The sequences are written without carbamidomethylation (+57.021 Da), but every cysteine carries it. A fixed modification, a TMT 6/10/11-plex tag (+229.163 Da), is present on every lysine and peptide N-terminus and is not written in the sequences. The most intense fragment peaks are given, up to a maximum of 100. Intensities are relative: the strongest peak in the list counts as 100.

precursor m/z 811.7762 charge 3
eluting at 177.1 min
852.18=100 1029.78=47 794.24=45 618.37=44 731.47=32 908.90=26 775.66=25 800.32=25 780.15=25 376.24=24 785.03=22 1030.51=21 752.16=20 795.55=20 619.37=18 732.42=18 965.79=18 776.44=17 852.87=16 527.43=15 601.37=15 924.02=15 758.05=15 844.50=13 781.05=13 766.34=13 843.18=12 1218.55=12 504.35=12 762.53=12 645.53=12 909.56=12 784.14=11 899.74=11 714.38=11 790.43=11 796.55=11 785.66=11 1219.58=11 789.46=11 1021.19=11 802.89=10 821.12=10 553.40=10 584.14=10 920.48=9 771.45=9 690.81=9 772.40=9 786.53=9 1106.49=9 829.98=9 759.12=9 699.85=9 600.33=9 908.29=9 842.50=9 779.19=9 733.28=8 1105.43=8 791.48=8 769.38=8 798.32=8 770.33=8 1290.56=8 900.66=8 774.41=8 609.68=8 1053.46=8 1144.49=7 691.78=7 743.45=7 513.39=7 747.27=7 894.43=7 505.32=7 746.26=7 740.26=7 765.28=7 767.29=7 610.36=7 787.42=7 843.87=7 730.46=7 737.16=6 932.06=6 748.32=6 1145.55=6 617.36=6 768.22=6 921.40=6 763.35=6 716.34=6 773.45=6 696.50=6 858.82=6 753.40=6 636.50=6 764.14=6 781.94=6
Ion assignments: {"y1 +K": 376.24, "y2 +Q": 504.35, "y3 +N": 618.37, "y4 +I": 731.47, "y5 +L": 844.50, "y8 +GDQ": 1144.49, "b3 +QQN": 600.33, "b4 +W[Trp->Kynurenin]": 790.43, "b7 +DSL": 1105.43, "b8 +I": 1218.55, "b9++ +A": 645.53, "b12++ +GDQ": 795.55, "b13++ +L": 852.18, "b16++ +INQ": 1029.78, "y4-NH3": 714.38, "b15++ or y15-H2O++": 965.79, "y3 13C": 619.37, "y4 13C": 732.42, "y8 13C": 1145.55, "b8 13C": 1219.58}
Possible identities:
- QQNW[Trp->Kynurenin]DSLIAGDQLINQK	85%
Chemical formula: C100[13C]8H175N27[15N]2O34; Error: +0.1 ppm; Intensity explained: 34%; Backbone bonds with an ion: 10 of 16; Protein match: Synaptojanin-1 (Synj1, Q8CHC4); Organism: Mus musculus; Measured neutral mass: 2432.307 Da; Residues the ladder does not order: Q1-N3, D5-L7, G10-Q12

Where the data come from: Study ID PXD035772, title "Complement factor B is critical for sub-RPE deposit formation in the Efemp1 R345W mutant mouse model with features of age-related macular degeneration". This one is from Mus musculus. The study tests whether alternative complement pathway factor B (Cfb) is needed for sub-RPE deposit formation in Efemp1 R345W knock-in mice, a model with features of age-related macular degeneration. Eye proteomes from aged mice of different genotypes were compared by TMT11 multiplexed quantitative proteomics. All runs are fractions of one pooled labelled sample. Proteolytic enzyme: trypsin. Precursors were fragmented using CID; instrument: Orbitrap Fusion Lumos. MS2 resolution: low (0.5 m/z tolerance).